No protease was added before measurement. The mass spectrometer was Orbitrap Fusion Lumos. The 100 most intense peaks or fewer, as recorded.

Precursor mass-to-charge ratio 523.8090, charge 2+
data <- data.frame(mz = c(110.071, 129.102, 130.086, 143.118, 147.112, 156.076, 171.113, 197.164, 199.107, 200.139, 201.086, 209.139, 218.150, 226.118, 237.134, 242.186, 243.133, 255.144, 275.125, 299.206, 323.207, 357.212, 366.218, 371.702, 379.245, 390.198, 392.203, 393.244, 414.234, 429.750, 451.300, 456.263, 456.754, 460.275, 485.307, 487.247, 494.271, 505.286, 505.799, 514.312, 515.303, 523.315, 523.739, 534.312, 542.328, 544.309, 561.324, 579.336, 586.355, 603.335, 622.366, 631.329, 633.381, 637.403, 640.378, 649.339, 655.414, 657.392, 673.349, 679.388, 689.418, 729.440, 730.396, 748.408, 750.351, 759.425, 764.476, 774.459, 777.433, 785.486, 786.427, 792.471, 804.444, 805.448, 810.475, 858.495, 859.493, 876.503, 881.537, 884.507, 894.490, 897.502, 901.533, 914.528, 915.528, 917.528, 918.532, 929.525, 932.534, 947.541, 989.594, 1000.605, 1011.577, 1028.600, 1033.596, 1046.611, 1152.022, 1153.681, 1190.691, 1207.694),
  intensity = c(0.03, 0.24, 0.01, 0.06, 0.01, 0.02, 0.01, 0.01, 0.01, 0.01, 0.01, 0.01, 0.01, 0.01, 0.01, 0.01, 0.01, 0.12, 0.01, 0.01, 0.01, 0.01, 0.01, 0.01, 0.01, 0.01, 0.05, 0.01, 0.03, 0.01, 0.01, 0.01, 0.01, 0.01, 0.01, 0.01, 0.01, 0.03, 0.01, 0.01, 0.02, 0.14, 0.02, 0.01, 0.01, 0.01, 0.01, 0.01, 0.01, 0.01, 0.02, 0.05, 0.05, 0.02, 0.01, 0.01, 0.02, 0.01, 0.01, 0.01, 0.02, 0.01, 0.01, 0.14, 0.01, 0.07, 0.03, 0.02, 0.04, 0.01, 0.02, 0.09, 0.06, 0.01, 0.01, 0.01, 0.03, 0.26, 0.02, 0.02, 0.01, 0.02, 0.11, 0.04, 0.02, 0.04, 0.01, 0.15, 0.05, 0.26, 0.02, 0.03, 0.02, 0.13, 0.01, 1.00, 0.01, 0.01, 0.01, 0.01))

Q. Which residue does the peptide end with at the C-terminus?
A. Valine, symbol V.

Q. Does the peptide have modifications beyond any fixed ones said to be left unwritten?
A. None.

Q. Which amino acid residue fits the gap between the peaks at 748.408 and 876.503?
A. gap=128.095; residue=lysine (K); residue mass=128.095

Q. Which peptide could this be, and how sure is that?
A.
1. GLKDKIHHV, almost certain

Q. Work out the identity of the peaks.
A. 255.144 [y2], 392.203 [y3], 505.286 [y4], 633.381 [y5], 748.408 [y6], 876.503 [y7], 989.594 [y8], 171.113 [b2], 299.206 [b3], 414.234 [b4], 542.328 [b5], 655.414 [b6], 792.471 [b7], 929.525 [b8], 237.134 [y2-H2O], 730.396 [y6-H2O], 858.495 [y7-H2O], 429.750 [y7-H2O++], 199.107 [b4-NH3++], 637.403 [b6-H2O], 774.459 [b7-H2O], 456.263 [b8-H2O++], 456.754 [b8-NH3++], 143.118 [a2], 764.476 [a7], 901.533 [a8], 1046.611 [p], 379.245 [int KIH], 494.271 [int DKIH], 110.071 [imm(H)]
Apparently also in the isolation window: KLDKTKAEL (2+, m/z 523.32): 242.186 [b2], 357.212 [b3], 460.275 [y4], 485.307 [b4], 561.324 [y5], 586.355 [b5], 689.418 [y6], 785.486 [b7], 804.444 [y7], 914.528 [b8], 917.528 [y8]